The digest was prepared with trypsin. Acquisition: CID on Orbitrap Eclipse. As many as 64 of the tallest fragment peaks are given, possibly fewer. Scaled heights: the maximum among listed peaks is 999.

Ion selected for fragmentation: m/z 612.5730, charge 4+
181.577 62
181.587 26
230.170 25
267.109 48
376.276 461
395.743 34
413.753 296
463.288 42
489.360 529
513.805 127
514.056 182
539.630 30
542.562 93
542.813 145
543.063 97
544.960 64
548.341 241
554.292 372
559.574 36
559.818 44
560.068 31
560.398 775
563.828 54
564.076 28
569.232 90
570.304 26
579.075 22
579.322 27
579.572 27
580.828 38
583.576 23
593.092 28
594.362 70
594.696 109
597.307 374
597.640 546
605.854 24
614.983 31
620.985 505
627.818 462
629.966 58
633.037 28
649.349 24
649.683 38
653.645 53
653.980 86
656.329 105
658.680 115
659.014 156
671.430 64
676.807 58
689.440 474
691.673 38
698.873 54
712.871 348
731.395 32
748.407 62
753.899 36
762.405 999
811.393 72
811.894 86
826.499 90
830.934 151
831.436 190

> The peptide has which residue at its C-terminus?
K = lysine.

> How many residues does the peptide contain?
Length: 17 residues.

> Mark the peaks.
762.405 b12-H3PO4++; 560.398 y3; 489.360 y2; 689.440 y4; 627.818 b9-H3PO4++; 376.276 y1; 712.871 b11-H3PO4++; 413.753 y5++; 548.341 y8++; 831.436 b13-H3PO4++ isotope; 514.056 y14++++ isotope; 830.934 b13-H3PO4++; 542.813 y15++++ isotope; 513.805 y14++++; 594.696 y12+++ isotope; 656.329 b10-H3PO4++; 543.063 y15++++ 2nd isotope; 542.562 y15++++; 826.499 y5; 569.232 b5-H3PO4; 653.980 b15+++ isotope; 811.894 b12++ isotope; 811.393 b12++; 594.362 y12+++; 671.430 y4-H2O; 676.807 b9++; 629.966 b14+++; 653.645 b15+++; 267.109 internal-HE; 463.288 y6++; 570.304 b8-H3PO4++; 230.170 whole tag; 605.854 y9++

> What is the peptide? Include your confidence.
(ac)-AS(ph)DRDNK(tmt)VDGIVHEALK(tmt)
Match probability: 99%